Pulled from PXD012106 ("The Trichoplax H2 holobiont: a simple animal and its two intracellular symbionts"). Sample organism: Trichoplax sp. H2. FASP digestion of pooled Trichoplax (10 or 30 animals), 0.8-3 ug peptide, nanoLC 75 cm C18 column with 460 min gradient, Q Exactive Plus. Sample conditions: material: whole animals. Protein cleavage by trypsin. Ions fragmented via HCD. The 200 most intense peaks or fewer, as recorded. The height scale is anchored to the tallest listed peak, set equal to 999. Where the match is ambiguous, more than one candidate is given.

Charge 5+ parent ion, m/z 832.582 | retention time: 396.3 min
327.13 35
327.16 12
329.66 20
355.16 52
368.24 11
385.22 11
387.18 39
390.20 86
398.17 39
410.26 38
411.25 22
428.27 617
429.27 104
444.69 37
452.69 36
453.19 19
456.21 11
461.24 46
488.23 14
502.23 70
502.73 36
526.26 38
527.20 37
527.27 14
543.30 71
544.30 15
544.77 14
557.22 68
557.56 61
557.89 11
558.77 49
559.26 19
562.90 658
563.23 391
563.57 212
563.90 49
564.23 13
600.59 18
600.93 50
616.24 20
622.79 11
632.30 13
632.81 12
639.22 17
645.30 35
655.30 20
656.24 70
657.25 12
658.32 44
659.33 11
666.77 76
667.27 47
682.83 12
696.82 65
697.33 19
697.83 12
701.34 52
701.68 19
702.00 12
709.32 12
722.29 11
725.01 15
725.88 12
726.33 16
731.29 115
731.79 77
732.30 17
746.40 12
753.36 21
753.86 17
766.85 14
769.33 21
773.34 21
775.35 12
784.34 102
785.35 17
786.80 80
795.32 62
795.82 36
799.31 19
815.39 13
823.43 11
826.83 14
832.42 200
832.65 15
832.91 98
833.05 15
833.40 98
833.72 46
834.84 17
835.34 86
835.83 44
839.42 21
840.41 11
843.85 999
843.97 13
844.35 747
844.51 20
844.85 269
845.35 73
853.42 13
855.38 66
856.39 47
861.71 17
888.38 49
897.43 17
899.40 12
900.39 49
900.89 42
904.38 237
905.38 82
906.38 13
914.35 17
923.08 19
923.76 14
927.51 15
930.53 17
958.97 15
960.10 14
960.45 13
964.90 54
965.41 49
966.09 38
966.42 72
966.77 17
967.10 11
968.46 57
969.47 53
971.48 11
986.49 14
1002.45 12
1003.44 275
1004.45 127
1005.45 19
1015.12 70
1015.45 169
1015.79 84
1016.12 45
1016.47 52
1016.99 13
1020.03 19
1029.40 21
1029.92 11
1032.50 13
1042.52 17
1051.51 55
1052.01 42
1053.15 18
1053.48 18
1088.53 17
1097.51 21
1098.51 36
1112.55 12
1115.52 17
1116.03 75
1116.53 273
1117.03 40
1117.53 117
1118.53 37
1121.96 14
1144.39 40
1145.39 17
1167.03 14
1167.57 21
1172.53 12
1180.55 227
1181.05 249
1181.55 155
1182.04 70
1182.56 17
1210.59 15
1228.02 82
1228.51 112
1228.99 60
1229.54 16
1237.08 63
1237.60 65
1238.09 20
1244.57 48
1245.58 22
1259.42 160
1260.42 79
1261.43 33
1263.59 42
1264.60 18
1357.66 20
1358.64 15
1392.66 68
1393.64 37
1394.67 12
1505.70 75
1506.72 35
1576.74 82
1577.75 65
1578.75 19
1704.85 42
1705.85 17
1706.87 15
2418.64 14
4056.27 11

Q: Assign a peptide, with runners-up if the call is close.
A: IRDMESGDVIFEIAKPDNAEEIPQETNNDDDDDPRR (almost certain, 99%)

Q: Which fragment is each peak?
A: 327.13 PDN internal, 329.66 y5++, 355.16 PQE internal, 385.22 b3, 387.18 y6++, 390.20 IFE internal, 398.17 PDNA internal, 410.26 y3-H2O, 411.25 y3-NH3, 428.27 y3, 429.27 y3 13C, 444.69 y7++, 452.69 b8++, 453.19 b8++ 13C, 456.21 PQET internal, 461.24 FEIA internal, 502.23 b9++, 502.73 b9++ 13C, 526.26 y4-NH3, 527.20 PDNAE internal, 543.30 y4, 544.30 y4 13C, 558.77 b10++, 559.26 b10++ 13C, 562.90 y14+++, 563.23 y14+++ 13C, 563.57 y14+++ 13C2, 563.90 y14+++ 13C3, 600.59 y15+++, 616.24 y10++, 632.30 b11++, 645.30 b5, 658.32 y5, 666.77 y11++, 667.27 y11++ 13C, 696.82 b12++, 697.33 b12++ 13C, 697.83 b12++ 13C2, 701.34 b19+++, 701.68 b19+++ 13C, 722.29 y12-H2O++, 731.29 y12++, 731.79 y12++ 13C, 753.36 b13++, 753.86 b13++ 13C, 773.34 y6, 786.80 y13-NH3++, 795.32 y13++, 795.82 y13++ 13C, 834.84 y14-H2O++, 835.34 y14-NH3++, 835.83 y14-NH3++ 13C, 843.85 y14++, 844.35 y14++ 13C, 844.85 y14++ 13C2, 845.35 y14++ 13C3, 861.71 y22+++, 888.38 y7, 900.39 y15++, 900.89 y15++ 13C, 904.38 b8, 905.38 b8 13C, 906.38 b8 13C2, 923.08 y24+++, 958.97 b17++, 964.90 y16++, 965.41 y16++ 13C, 966.09 y25+++, 966.42 y25+++ 13C, 1003.44 b9, 1004.45 b9 13C, 1005.45 b9 13C2, 1015.12 y26+++, 1051.51 b19++, 1052.01 b19++ 13C, 1088.53 a10, 1098.51 b10-H2O, 1116.03 b20++, 1116.53 b10, 1117.53 b10 13C, 1118.53 b10 13C2, 1121.96 y19++, 1180.55 b21++, 1181.05 b21++ 13C, 1181.55 b21++ 13C2, 1182.04 b21++ 13C3, 1228.02 y21++, 1237.08 b22++, 1263.59 b11, 1264.60 b11 13C, 1392.66 b12, 1505.70 b13, 1506.72 b13 13C, 1576.74 b14, 1577.75 b14 13C, 1578.75 b14 13C2, 1704.85 b15, 1705.85 b15 13C, 1706.87 b15 13C2

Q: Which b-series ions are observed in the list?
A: b3, b5, b8, b9, b10, b11, b12, b13, b14, b15, b17, b19, b20, b21 and b22.

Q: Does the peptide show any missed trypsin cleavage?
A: Number missed: 2, directly after R2 and R35.

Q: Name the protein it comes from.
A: GMP phosphodiesterase delta subunit domain-containing protein (TRIADDRAFT_27980, B3S1X7, Trichoplax adhaerens), residues 70 to 105.